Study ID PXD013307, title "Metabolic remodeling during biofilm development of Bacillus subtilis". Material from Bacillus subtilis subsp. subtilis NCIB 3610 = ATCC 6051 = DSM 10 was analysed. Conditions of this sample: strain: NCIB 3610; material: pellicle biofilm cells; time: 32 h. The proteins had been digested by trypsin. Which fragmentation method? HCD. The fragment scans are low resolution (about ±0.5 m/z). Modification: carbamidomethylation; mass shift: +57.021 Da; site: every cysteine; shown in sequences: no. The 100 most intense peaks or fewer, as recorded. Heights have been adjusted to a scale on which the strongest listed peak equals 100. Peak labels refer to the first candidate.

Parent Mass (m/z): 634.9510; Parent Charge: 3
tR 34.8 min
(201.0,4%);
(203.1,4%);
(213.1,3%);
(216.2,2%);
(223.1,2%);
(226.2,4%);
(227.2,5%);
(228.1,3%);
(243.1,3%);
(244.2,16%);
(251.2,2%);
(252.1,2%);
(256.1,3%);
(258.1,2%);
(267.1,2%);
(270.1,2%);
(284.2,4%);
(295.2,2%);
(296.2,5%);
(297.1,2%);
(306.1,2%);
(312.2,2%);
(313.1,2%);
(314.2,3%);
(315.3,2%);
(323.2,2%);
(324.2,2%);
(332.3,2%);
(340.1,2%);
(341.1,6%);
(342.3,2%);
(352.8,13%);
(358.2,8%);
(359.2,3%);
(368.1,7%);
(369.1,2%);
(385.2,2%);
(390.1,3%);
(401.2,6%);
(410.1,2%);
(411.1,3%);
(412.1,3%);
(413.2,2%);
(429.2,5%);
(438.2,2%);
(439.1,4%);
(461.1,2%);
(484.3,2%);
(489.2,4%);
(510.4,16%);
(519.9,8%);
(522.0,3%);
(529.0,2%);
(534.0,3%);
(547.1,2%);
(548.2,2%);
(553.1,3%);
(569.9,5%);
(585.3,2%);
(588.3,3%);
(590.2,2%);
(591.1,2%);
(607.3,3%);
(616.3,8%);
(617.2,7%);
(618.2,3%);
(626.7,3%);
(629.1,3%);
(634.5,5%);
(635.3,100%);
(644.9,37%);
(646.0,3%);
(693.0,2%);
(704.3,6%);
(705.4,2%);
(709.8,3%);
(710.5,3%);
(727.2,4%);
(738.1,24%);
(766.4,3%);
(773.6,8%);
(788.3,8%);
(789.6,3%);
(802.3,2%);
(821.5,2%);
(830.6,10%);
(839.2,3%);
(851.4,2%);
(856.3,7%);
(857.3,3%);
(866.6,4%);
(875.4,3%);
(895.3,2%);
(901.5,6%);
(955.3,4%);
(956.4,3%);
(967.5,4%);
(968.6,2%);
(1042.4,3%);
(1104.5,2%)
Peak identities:
  644.9 y11++
  738.1 y12++
  510.4 y8++
  244.2 b2+
  352.8 y5++
  830.6 y14++
  616.3 y10++
  773.6 y13++
  358.2 b3+
  401.2 y3+
  704.3 y5+
  341.1 b3-NH3+
  429.2 b4+
  955.3 b9+
  226.2 b2-H2O+
  412.1 b4-NH3+
  607.3 y10-H2O++
  956.4 b9+ M+1
  216.2 a2+
  340.1 b3-H2O+
  705.4 y5+ M+1
Likeliest peptide: DQNAWGPDAEDFRPER [secure]
Chemical formula: C81H115N25O29; Theoretical neutral mass: 1901.8293 Da; Error: +1.0 ppm; Intensity explained: 35%; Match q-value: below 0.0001; Protein: Bifunctional cytochrome P450/NADPH--P450 reductase 2 (cypB, O08336); Location: 366-381; Taxon: Bacillus subtilis; Neutral mass: 1901.831 Da; Order taken from the database: D1-Q2, P7-D8, E10-D11, F12-R13, P14-R16